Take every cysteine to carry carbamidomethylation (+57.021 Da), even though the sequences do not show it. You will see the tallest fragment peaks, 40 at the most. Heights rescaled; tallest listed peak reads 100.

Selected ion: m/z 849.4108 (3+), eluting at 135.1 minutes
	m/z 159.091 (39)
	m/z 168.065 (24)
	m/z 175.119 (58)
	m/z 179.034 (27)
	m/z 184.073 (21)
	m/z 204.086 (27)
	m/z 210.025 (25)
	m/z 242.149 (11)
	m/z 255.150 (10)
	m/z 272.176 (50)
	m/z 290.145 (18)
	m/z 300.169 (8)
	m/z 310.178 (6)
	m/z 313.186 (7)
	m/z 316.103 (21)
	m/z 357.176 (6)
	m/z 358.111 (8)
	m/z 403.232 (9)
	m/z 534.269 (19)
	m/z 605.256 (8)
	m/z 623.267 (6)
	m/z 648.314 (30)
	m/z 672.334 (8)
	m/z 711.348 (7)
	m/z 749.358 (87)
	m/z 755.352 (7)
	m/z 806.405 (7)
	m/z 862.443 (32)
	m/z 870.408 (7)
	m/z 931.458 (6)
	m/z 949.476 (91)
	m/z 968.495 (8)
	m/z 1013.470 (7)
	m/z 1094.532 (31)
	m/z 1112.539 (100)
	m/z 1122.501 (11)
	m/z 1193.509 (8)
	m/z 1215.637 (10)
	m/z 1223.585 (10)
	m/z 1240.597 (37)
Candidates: {"WLAEATYTGEALQYSLTNMIDR": "firm"}
Chemical formula: C113H172N28O37S
Calculated monoisotopic mass: 2545.2159 Da
Precursor mass error: -2.1 ppm
Matched intensity: 71%
Assignments: immonium W at 159.09 | y1 at 175.12 | int. LQ at 242.15 | a2 at 272.18 | y2 at 290.15 | b2 at 300.17 | int. ALQ at 313.19 | y3 at 403.23 | y4 at 534.27 | y5 at 648.31 | b6 at 672.33 | y6 at 749.36 | y7 at 862.44 | y8-H2O at 931.46 | y8 at 949.48 | y9-H2O at 1094.53 | y9 at 1112.54 | b10 at 1122.50 | y10 at 1240.60

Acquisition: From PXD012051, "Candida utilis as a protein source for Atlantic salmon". The sample comes from Salmo salar. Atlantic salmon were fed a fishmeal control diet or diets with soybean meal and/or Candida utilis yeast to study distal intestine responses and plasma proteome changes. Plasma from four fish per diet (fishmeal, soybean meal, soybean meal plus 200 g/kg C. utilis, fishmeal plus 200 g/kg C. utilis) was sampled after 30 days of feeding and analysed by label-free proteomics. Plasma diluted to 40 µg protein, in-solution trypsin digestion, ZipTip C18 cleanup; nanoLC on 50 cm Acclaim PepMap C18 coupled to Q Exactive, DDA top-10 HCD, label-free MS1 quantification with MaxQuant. The sample: material: blood plasma. Protease: trypsin. These spectra were measured on Q Exactive.